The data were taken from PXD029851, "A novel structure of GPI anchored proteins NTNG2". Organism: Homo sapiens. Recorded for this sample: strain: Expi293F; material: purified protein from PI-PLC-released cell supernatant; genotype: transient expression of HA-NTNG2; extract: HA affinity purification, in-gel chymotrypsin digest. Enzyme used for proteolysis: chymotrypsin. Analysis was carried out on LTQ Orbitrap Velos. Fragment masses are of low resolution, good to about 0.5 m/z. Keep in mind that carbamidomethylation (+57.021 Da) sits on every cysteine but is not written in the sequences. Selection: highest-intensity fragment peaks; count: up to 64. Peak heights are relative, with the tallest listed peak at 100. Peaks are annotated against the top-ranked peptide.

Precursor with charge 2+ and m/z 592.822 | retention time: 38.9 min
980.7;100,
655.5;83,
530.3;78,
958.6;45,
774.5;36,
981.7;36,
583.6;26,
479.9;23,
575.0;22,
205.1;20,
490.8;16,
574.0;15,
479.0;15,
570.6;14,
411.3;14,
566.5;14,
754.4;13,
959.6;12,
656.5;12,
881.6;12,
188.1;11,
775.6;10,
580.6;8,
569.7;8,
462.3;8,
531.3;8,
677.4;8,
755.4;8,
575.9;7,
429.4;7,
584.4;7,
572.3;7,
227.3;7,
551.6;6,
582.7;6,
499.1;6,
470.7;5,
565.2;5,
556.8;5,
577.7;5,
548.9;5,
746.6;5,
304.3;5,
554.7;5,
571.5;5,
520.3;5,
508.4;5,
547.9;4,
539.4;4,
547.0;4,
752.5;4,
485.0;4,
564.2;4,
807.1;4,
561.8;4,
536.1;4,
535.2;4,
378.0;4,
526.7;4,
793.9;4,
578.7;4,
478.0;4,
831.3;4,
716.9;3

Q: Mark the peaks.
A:
y1 +W: 205.1
y2 +V: 304.3
y4 +PE: 530.3
y5 +F: 677.4
y6 +P: 774.5
y8 +PS: 958.6
b2 +LI: 227.3
b4 +PS: 411.3
b5 +P: 508.4
b6 +F: 655.5
b7 +P: 752.5
b8 +E: 881.6
b9 +V: 980.7
y1-NH3: 188.1
parent-H2O 2+: 583.6
y4 iso1: 531.3
b6 iso1: 656.5
y6 iso1: 775.6
y8 iso1: 959.6
b9 iso1: 981.7

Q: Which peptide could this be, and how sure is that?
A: LIPSPFPEVW, probability 99%

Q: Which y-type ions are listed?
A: y1, y2, y4, y5, y6 and y8.